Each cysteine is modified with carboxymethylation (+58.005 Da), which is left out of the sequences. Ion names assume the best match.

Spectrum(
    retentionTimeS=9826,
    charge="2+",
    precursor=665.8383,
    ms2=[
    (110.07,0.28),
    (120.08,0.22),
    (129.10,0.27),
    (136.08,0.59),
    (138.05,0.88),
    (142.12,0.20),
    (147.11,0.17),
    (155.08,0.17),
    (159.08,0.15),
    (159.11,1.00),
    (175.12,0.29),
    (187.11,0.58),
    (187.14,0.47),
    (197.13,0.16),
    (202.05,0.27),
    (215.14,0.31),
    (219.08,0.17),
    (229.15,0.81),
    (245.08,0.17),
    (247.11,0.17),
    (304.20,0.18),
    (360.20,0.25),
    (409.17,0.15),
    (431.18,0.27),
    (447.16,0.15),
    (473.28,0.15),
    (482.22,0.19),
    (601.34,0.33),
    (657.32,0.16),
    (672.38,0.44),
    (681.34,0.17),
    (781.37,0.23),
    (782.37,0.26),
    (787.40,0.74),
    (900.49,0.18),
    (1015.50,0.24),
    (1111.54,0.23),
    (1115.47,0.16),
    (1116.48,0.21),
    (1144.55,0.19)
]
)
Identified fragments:
m/z 175.12: y(1)
m/z 360.20: y(3)
m/z 473.28: y(4)
m/z 601.34: y(6)
m/z 672.38: y(7)
m/z 787.40: y(8)
m/z 900.49: y(9)
m/z 1015.50: y(10)
m/z 1144.55: y(11)
m/z 187.11: b(2)
m/z 431.18: b(4)
m/z 159.11: a(2)
m/z 657.32: prec-NH3 2+
Peptide call: SVEDIDAGAIGQR
Est. probability: 90%
Chemical formula: C54H91N17O22
Mass error: +7.2 ppm
Explained intensity: 40%
Neutral mass: 1329.662 Da

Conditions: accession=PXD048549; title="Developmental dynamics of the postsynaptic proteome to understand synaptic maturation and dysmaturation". The study's record names Callithrix jacchus and Mus musculus. Experimental condition: health: normal; time: adult; extract: postsynaptic density fraction. Cleaved with trypsin. Which instrument and fragmentation? Q Exactive HF-X and HCD.